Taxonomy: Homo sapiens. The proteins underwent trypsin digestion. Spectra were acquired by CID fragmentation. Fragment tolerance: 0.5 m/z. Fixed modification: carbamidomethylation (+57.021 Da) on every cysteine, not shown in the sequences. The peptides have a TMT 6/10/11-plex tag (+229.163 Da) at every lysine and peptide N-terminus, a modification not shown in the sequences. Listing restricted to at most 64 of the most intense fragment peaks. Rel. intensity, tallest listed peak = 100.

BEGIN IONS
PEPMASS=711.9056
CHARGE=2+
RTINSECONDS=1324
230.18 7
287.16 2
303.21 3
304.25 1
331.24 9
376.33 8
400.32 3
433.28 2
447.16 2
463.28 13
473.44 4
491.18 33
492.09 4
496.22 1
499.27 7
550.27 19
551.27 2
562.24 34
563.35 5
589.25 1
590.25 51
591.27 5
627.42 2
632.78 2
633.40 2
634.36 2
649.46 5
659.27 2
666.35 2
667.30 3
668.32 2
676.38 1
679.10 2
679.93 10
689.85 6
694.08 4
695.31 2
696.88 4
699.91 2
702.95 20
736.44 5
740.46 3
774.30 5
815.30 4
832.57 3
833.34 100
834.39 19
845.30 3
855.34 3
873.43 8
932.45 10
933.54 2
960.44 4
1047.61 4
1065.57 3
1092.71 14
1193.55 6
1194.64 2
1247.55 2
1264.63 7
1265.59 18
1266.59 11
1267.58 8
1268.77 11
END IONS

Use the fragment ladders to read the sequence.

The neutral mass is 1421.797 Da for the 2+ precursor at m/z 711.9056.

y ladder from the C-terminus, baseline water + proton = 19.018:
y1 376.33: +357.31 = K(+229.16)
y3 550.27: +173.94 = a mass that would fit S + S
y4 649.46: +99.19 = V
y5 736.44: +86.98 = S
y6 833.34: +96.90 = P
y7 932.45: +99.11 = V
y8 1092.71: +160.26 = C(+57.02)
Delta mass, final y ion to intact peptide (MH+): 330.09 = T with the terminal +229.16

b series read N-terminus first; origin at a proton (1.007):
b1 331.24: +330.23 = T with the terminal +229.16
b2 491.18: +159.94 = C(+57.02)
b3 590.25: +99.07 = V
b5 774.30: +184.05 = a gap, perhaps A + L/I, or P + S
b6 873.43: +99.13 = V
b7 960.44: +87.01 = S
b8 1047.61: +87.17 = S
The gap from the last b ion to the whole peptide (MH+, less water) is 357.18, which corresponds to K(+229.16)

Sequence matched: TCVPSVSSK (theoretical mass 1421.795 Da).

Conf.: 99%
Matched peaks: 303.21 is a1, 331.24 is b1, 376.33 is y1, 463.28 is y2 or a2, 491.18 is b2, 492.09 is b2 13C, 550.27 is y3, 551.27 is y3 13C, 562.24 is a3, 590.25 is b3, 591.27 is b3 13C, 649.46 is y4, 659.27 is a4, 702.95 is p-H2O^2, 736.44 is y5, 774.30 is b5, 815.30 is y6-H2O, 833.34 is y6, 834.39 is y6 13C, 855.34 is b6-H2O, 873.43 is b6, 932.45 is y7, 933.54 is y7 13C, 960.44 is b7, 1047.61 is b8, 1092.71 is y8